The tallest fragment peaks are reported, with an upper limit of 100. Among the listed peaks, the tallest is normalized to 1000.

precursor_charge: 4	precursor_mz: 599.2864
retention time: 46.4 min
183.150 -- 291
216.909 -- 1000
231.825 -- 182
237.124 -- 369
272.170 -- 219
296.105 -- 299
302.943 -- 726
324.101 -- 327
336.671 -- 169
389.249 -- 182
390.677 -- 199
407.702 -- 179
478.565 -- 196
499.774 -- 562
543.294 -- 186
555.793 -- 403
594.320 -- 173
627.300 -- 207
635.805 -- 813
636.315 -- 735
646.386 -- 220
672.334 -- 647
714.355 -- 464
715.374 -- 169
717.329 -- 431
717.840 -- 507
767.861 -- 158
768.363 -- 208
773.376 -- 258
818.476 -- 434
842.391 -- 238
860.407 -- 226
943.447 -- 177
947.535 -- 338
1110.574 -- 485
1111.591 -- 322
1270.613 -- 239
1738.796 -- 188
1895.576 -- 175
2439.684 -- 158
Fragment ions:
- y3+, 389.249
- y5+, 646.386
- y7+, 818.476
- y9+, 1110.574
- y9++, 555.793
- y10+, 1270.613
- y10++, 635.805
- y11++, 717.329
- y11+++, 478.565
- y12++, 767.861
- b6+, 672.334
- b6++, 336.671
- b7+, 773.376
- b8+, 860.407
- y10-NH3++, 627.300
- b8-H2O+, 842.391
- b9-H2O+, 943.447
- YC(cam)-CO internal, 296.105
- YC(cam) internal, 324.101
- y12++ M+1, 768.363
Hits:
1) TTRTPDTSTYC(cam)YETAEKITR (90%)
Modifications: carbamidomethylation on C11
Error: -0.2 ppm
Backbone bonds with an ion: 9 of 19
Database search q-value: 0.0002
Protein match: Microtubule-associated protein 1B (MAP1B, P46821)
Protein positions: 2031-2050
Species: Homo sapiens
Precursor neutral mass: 2393.116 Da

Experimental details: The sample material stems from Homo sapiens. Affinity purification–mass spectrometry to identify interaction partners of the histone acetyltransferase KAT6A. FLAG-HA-tagged wild-type KAT6A, a winged helix WH1 KQ-AA DNA-binding mutant and a FLAG-HA-GFP control were stably expressed in HEK293 cells and immunoprecipitated, in biological triplicates. Conditions of this sample: strain: HEK293; material: cells; extract: FLAG immunoprecipitation. Digestion protease: trypsin. Fragmentation by HCD; spectra measured on Q Exactive HF.